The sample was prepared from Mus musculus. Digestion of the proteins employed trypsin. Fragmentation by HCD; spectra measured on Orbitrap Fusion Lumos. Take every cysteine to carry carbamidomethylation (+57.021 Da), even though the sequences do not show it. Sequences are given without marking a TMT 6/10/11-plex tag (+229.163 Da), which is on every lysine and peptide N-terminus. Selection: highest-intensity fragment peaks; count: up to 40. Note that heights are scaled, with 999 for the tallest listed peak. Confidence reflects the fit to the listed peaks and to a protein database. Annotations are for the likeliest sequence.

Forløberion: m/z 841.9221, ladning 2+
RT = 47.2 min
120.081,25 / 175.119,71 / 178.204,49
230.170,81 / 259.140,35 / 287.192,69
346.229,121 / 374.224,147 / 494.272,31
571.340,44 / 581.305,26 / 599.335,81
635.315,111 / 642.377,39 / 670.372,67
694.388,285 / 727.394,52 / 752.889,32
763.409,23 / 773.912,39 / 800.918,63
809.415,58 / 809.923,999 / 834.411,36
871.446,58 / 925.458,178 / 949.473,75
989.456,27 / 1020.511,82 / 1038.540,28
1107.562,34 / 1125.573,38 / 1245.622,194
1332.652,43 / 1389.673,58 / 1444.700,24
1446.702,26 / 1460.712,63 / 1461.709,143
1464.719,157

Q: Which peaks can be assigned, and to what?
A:
175.119,y1
494.272,y4
581.305,y5
694.388,y6
809.415,y7
287.192,b1
374.224,b2
599.335,b4
670.372,b5
727.394,b6
989.456,b8
259.140,y2-NH3
949.473,y9-CH4SO
1020.511,y10-CH4SO
1245.622,y12-CH4SO
1332.652,y13-CH4SO
925.458,b8-CH4SO
1038.540,b9-CH4SO
1125.573,b10-CH4SO
1389.673,b12-H2O
346.229,a2
571.340,a4
642.377,a5
809.923,precursor-CH4SO²⁺
120.081,immonium F
230.170,cleaved tag

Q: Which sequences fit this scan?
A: GSPQAGM[+15.9949]DLSFATR, 0.99

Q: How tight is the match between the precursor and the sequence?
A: The mass error is 0.0 ppm, as the calculated m/z is 841.9221.